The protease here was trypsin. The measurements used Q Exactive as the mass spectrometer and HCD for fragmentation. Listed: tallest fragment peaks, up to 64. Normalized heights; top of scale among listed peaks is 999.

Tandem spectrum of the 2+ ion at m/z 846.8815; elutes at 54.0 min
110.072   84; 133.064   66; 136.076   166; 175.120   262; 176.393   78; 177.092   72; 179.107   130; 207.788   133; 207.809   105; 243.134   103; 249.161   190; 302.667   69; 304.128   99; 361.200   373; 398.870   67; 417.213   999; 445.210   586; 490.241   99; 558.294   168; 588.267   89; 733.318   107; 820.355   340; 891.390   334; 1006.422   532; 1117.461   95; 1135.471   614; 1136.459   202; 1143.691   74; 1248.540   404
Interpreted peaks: y1 +R (175.120) | y2 +W (361.200) | y3 +E (490.241) | y5 +NE (733.318) | y6 +S (820.355) | y7 +A (891.390) | y8 +D (1006.422) | y9 +E (1135.471) | y10 +L (1248.540) | b4 (445.210) | b5 +L (558.294) | y9-H2O (1117.461) | a3 (304.128) | a4 (417.213) | int LE (243.134) | imm(Y) (136.076)
Candidates:
1. [Gln->pyro-Glu]-QGYILEDASNEEWR (near certain, 99%)
Molecular formula: C74H105N19O27
Calculated monoisotopic mass: 1691.7427 Da
Mass error: +3.4 ppm
Intensity explained: 80%
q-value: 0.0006
Protein's organism: Verticillium dahliae
Measured neutral mass: 1691.748 Da